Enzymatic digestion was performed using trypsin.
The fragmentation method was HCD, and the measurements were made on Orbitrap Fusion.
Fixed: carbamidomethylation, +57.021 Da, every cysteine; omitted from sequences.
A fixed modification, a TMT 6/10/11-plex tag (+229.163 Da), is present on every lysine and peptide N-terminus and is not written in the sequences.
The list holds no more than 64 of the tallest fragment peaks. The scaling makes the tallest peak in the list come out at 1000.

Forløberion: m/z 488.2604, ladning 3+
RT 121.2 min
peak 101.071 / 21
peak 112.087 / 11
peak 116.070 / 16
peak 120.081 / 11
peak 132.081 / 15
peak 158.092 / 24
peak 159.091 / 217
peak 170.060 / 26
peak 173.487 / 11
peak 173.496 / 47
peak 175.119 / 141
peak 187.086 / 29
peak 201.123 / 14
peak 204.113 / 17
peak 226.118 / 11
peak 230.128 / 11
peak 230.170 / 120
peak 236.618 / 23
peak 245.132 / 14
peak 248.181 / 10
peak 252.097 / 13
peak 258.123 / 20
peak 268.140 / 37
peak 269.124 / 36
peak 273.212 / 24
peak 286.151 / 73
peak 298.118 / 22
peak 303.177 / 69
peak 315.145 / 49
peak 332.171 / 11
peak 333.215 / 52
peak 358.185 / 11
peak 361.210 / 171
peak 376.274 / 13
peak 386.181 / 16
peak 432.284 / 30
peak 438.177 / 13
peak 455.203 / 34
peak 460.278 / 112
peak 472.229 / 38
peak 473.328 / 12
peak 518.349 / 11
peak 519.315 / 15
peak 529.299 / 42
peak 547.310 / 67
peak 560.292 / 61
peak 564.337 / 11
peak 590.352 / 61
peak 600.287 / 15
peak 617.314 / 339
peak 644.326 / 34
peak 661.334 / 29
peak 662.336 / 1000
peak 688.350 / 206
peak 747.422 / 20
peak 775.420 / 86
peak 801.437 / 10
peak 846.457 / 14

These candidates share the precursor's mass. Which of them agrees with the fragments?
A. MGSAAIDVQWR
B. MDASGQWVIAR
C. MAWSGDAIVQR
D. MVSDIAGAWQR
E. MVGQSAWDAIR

D fits best. b and y ions matched to peaks: 3 for A, 2 for B, 3 for C, 13 for D and 3 for E.

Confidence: 99%
Fragment ions: immonium Q 101.071; immonium R-17 112.087; y1-17 158.092; immonium W 159.091; y1 175.119; AW-28 internal 230.128; whole tag 230.170; y3-17^2 236.618; y3^2 245.132; AW internal 258.123; y2-17 286.151; y2 303.177; WQ internal 315.145; a1 333.215; b1 361.210; AWQ internal 386.181; a2 432.284; b2 460.278; y3-17 472.229; a3 519.315; b3-18 529.299; b3 547.310; y4 560.292; y5-17 600.287; y5 617.314; b4-18 644.326; b4 662.336; y6 688.350; a5 747.422; b5 775.420; y7 801.437; b6 846.457